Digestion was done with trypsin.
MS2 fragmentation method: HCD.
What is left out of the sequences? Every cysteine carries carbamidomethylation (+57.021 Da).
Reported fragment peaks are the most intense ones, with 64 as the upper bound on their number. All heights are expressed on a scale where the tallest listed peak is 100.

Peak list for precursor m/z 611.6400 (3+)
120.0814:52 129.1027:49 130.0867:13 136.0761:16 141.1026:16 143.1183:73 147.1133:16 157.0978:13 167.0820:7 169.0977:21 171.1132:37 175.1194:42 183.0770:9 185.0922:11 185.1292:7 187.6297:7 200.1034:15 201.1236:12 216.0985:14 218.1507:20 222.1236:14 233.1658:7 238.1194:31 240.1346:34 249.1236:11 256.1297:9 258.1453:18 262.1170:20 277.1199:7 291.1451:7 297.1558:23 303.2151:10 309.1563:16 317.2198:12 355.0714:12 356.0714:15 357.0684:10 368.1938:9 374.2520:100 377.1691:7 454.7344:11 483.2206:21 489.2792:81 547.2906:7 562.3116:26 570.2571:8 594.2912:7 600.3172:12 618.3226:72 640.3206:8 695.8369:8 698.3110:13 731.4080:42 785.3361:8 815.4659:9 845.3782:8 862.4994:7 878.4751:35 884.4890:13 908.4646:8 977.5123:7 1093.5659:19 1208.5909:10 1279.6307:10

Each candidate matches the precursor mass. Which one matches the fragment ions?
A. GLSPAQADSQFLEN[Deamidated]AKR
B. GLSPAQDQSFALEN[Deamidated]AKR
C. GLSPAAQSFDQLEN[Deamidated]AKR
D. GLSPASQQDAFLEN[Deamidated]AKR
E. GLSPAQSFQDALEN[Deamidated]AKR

(A)

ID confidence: near certain, 99%
What each peak is: {"Imm-F": 120.08, "internal-PA-CO": 141.10, "a2": 143.12, "internal-SP-CO": 157.10, "internal-SP-H2O": 167.08, "internal-PA": 169.10, "b2": 171.11, "y1": 175.12, "internal-SP": 185.09, "y3(2+)": 187.63, "internal-AQ": 200.10, "internal-LS": 201.12, "internal-SQ": 216.10, "internal-SPA-H2O": 238.12, "b3-H2O": 240.13, "internal-SPA": 256.13, "b3": 258.15, "internal-PAQ": 297.16, "y2": 303.22, "internal-PAQA": 368.19, "y3": 374.25, "internal-PAQAD": 483.22, "y4": 489.28, "y9(2+)": 547.29, "internal-PAQADS": 570.26, "y5-H2O": 600.32, "y5": 618.32, "y11(2+)": 640.32, "y12-NH3(2+)": 695.84, "y6": 731.41, "y7": 878.48, "y9": 1093.57, "y10": 1208.59, "y11": 1279.63}